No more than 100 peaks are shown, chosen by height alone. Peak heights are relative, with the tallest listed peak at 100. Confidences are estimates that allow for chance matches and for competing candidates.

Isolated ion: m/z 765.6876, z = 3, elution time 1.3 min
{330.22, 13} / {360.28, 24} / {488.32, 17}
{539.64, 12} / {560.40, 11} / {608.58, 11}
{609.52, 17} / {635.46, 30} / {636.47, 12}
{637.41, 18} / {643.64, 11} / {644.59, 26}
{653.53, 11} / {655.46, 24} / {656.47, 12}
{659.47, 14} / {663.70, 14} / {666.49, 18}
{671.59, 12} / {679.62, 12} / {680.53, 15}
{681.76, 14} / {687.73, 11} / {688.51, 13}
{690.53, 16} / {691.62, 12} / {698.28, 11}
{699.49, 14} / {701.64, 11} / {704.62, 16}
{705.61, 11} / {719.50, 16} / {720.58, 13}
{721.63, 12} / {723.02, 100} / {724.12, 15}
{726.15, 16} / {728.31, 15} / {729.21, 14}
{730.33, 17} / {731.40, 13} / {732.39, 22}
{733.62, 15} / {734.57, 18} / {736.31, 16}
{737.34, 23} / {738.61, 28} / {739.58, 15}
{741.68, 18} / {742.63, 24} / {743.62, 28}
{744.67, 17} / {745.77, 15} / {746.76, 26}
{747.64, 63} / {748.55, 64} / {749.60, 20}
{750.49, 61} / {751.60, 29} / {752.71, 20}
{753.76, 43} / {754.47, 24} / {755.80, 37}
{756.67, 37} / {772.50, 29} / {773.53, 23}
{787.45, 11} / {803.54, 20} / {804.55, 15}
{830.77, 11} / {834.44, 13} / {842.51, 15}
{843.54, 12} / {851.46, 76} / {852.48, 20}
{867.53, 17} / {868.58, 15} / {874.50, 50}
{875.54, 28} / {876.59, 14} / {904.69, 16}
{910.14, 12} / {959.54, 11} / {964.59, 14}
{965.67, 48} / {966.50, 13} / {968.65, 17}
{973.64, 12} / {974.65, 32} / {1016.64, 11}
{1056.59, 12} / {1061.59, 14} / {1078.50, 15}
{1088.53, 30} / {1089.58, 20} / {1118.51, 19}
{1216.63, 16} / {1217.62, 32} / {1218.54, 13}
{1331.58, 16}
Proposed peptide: FSLPDQDGEQ[Deamidated]VNLTDFQGQR
Reliability: moderate
Alternative assignments: FSLPDQ[Deamidated]DGEQVNLTDFQGQR, very low
Localization is not certain.
Precursor neutral mass: 2294.041 Da
Peak labels (first sequence): 330.22 -> b3-H2O, 360.28 -> y3, 488.32 -> y4, 609.52 -> b11++, 635.46 -> y5, 636.47 -> y5 M+1, 666.49 -> b12++, 723.02 -> b13++, 732.39 -> y6-H2O, 750.49 -> y6, 751.60 -> y6 M+1, 834.44 -> y7-NH3, 851.46 -> y7, 852.48 -> y7 M+1, 904.69 -> b16++, 964.59 -> y8, 965.67 -> y17-H2O++, 968.65 -> b17++, 974.65 -> y17++, 1118.51 -> b10, 1217.62 -> b11, 1218.54 -> b11 M+1, 1331.58 -> b12

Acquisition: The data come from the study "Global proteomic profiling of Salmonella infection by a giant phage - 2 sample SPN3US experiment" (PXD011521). The digest was prepared with trypsin. Which instrument? LTQ Orbitrap Velos. The fragment scans are low resolution (about ±0.5 m/z).